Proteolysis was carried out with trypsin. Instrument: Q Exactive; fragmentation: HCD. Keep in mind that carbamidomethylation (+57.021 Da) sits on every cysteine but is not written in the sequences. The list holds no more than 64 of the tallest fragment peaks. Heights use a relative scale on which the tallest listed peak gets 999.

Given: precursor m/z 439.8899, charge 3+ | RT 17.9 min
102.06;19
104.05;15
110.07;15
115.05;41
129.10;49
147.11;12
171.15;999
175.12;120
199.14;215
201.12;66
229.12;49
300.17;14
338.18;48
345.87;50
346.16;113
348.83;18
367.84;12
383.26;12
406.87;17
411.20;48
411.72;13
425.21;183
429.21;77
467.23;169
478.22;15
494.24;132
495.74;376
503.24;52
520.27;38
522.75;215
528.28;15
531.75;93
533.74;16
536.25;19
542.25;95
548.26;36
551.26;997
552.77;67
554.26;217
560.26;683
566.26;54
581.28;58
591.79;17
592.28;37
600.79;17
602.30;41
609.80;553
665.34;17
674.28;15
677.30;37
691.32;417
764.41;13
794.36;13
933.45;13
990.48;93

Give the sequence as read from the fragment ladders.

A neutral mass of 1316.648 Da follows from the precursor at m/z 439.8899 with charge 3+.

y series (read from the C-terminus; start 19.018, water plus a proton):
y1 175.12: +156.10 = R
y2 338.18: +163.06 = Y
y3 425.21: +87.03 = S
y4 554.26: +129.05 = E
y5 691.32: +137.06 = H
y ion 933.45: +242.13 = a mass that would fit E + L/I, or K + N
y ion 990.48: +57.03 = G
Mass difference, last y ion to MH+: 327.18 = a gap, left open

Partial sequence: [327.18 Da]G[242.13 Da]HESYR.

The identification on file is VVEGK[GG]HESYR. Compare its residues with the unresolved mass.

327.18 = VVE (calculated 327.179)
242.13 = K[GG] (calculated 242.138)
The whole peptide comes to 1316.647 Da, against 1316.648 measured.

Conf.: near certain, 99%
What each peak is: 175.12 y1 +R, 338.18 y2 +Y, 425.21 y3 +S, 554.26 y4 +E, 691.32 y5 +H, 346.16 y5++, 933.45 y6 +K[GG], 467.23 y6++, 990.48 y7 +G, 495.74 y7++, 560.26 y8++ +E, 609.80 y9++ +V, 406.87 y9+++, 199.14 b2 +VV, 536.25 y4-H2O, 674.28 y5-NH3, 551.26 y8-H2O++, 600.79 y9-H2O++, 171.15 a2, 201.12 internal VE-CO, 229.12 internal VE, 300.17 internal GK[GG], 429.21 internal EGK[GG], 528.28 internal VEGK[GG], 102.06 E immonium, 110.07 H immonium